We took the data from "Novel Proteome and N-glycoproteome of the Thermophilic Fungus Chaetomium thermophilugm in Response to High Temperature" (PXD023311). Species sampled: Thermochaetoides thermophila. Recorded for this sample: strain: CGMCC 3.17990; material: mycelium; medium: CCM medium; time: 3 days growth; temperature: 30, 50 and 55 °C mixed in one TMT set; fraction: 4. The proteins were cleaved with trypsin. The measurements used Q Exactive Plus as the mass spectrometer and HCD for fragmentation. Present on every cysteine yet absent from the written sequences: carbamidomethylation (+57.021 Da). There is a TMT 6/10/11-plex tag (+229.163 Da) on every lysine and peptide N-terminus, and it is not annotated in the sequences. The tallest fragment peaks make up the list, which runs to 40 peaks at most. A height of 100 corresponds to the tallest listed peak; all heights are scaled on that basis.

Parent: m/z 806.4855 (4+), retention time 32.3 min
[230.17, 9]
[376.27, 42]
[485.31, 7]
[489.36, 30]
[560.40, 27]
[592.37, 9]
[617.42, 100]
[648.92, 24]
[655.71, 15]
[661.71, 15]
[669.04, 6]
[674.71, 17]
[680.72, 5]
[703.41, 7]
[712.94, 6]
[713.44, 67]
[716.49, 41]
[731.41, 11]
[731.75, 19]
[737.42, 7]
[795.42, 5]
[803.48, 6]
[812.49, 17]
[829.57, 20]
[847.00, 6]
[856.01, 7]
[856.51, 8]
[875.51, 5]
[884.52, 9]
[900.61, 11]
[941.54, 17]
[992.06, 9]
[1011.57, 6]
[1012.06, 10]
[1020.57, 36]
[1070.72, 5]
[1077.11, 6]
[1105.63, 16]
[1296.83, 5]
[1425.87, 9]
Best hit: IKPGDTLIEPTSGNTGIGLALVGAIK 0.99
Modifications: only the fixed ones | Formula: C137[13C]12H255N32[15N]3O42 | Calculated mass: 3221.9207 Da | Mass error: -2.4 ppm | Intensity explained: 83% | Cleavages seen: 19 of 25 | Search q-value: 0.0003 | Species: Chaetomium thermophilum | Order taken from the database: I1-D5, T6-L7, P10-T11
Fragment matches:
230.17: tag ion
376.27: y1+
485.31: b5++
489.36: y2+
560.40: y3+
592.37: b7++
617.42: y4+
648.92: b8++
713.44: b9++
716.49: y5+
803.48: b11-H2O++
812.49: b11++
829.57: y6+
847.00: b12-H2O++
856.01: b12++
856.51: b12++ isotope
875.51: b13-H2O++
884.52: b13++
900.61: y7+
941.54: b14++
992.06: b15++
1011.57: b16-H2O++
1012.06: b16-NH3++
1020.57: b16++
1070.72: y9+
1077.11: b17++
1105.63: b18++
1296.83: b8+
1425.87: b9+